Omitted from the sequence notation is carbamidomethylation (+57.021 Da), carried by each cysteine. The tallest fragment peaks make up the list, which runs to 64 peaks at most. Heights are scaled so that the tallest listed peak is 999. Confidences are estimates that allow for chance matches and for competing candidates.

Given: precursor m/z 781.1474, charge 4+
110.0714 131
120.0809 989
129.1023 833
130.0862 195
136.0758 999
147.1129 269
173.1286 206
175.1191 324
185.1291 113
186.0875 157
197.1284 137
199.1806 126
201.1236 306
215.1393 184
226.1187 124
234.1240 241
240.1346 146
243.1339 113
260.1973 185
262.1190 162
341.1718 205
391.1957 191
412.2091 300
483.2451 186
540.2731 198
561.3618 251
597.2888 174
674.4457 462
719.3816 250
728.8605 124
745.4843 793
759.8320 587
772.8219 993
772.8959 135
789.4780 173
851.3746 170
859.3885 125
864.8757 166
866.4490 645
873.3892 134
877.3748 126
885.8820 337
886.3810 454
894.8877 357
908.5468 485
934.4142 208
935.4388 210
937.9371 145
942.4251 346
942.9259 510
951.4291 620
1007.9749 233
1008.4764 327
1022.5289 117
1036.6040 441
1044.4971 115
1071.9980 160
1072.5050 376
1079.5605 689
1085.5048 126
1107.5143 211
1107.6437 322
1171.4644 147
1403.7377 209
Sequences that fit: no reliable match

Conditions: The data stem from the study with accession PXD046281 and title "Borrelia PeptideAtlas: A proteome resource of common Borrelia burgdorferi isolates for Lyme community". The sample under study is from Borreliella burgdorferi. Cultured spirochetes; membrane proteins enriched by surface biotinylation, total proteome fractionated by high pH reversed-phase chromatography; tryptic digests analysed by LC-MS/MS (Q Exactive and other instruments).